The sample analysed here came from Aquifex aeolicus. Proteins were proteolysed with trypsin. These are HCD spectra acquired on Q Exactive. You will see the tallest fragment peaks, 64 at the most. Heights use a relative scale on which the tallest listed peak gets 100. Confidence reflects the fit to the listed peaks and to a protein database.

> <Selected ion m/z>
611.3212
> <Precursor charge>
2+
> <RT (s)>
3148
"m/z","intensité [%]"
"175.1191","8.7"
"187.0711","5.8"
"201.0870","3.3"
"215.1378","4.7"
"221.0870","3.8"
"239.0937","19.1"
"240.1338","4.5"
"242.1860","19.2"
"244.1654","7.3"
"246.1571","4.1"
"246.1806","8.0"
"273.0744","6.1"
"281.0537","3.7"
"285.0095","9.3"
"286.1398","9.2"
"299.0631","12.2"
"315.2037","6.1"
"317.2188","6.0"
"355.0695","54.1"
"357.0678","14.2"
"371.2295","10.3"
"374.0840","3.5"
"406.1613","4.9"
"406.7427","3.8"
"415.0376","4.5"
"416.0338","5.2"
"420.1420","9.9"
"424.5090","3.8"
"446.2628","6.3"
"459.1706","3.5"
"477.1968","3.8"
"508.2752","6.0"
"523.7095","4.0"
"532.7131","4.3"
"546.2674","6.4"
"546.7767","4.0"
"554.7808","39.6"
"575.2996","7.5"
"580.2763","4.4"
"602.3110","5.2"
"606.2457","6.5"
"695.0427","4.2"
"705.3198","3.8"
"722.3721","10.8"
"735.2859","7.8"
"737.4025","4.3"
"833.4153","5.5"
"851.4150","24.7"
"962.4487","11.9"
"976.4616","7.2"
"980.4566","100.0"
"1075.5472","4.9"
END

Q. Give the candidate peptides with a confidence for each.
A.
1. LKEEFEEAVK	firm, 99%

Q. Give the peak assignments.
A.
y2	246.1806
y3	317.2188
y4	446.2628
y5	575.2996
y6	722.3721
y7	851.4150
y8	980.4566
y9++	554.7808
b2	242.1860
b3	371.2295
b8	976.4616
y8-H2O	962.4487
y9-NH3++	546.2674
p-H2O++	602.3110
int. EA	201.0870
int. EEF	406.1613
int. FEEA	477.1968

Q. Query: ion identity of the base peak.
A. For m/z 980.4566, the assignment is y8: the last 8 residues (EEFEEAVK), charge 1+.

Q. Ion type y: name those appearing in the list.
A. y2, y3, y4, y5, y6, y7, y8 and y9.

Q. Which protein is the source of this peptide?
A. ATP synthase epsilon chain (atpC, O66903), residues 91 to 100.

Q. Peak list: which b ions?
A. b2, b3 and b8.